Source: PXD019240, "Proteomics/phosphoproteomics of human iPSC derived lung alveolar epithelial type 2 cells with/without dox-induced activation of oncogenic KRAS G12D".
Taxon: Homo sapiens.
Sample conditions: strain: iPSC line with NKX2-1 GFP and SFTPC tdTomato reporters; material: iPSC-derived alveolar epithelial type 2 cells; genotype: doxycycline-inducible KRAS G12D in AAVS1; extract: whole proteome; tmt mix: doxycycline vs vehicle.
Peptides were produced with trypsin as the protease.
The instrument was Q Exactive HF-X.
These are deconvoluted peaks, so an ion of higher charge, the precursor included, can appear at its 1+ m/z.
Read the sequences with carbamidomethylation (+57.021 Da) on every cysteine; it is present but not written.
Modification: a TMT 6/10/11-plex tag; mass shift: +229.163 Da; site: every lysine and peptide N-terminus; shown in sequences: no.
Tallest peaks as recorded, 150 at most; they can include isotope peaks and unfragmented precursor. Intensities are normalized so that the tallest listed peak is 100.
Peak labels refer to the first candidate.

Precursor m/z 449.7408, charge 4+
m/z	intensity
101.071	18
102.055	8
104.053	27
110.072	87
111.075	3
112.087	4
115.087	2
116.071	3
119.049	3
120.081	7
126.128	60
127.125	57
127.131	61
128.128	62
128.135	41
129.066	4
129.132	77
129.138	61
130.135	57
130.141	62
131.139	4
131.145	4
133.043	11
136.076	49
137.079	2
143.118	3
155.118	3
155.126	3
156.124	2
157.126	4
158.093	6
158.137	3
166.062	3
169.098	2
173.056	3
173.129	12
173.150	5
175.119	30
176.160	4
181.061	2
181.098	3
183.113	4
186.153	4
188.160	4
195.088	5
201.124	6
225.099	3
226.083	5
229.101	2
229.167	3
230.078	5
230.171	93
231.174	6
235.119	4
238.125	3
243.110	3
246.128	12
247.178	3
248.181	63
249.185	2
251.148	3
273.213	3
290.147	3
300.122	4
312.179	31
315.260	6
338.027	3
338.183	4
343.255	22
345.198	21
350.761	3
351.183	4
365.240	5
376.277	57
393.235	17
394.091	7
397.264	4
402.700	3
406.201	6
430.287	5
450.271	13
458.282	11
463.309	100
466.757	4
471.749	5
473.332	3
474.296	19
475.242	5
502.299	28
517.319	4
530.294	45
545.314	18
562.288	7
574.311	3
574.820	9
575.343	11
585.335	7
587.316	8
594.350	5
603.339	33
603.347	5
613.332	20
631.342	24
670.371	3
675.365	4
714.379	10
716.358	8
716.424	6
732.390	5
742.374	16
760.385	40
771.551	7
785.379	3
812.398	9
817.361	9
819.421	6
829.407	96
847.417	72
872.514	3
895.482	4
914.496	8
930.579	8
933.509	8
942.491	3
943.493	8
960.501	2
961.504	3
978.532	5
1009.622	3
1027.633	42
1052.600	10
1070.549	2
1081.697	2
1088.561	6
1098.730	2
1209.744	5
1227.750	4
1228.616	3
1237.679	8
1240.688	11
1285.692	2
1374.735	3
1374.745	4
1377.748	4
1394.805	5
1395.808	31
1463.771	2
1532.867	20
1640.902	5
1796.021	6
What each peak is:
y1: 376.277
y2: 463.309
y3: 594.350
b1: 393.235
b2: 530.294
b3: 631.342
b4: 760.385
b5: 847.417
b6: 960.501
b7: 1088.561
y5-NH3: 819.421
y6-NH3²⁺: 466.757
b3-H2O: 613.332
b4-H2O: 742.374
b5-H2O: 829.407
b6-H2O: 942.491
b6-H2O²⁺: 471.749
b7-H2O: 1070.549
a1: 365.240
a2: 502.299
a3: 603.347
a4: 732.390
SL-CO internal: 173.129
SL-H2O internal: 183.113
SL internal: 201.124
QN internal: 243.110
Q immonium: 101.071
E immonium: 102.055
M immonium: 104.053
H immonium: 110.072
Y immonium: 136.076
cleaved tag: 230.171
tag reporter: 126.128
tag reporter: 127.125
tag reporter: 127.131
tag reporter: 128.128
tag reporter: 128.135
tag reporter: 129.132
tag reporter: 129.138
tag reporter: 130.135
tag reporter: 130.141
tag reporter: 131.139
tag reporter: 131.145
H immonium isotope: 111.075
Y immonium isotope: 137.079
cleaved tag isotope: 231.174
Call: YHTESLQNMSK
How sure: 0.99
Modifications: only the fixed ones; Mass error: +0.0 ppm; Bonds covered: 10 of 10; From protein: Protein HEXIM1 (HEXIM1, O94992); Protein positions: 274-284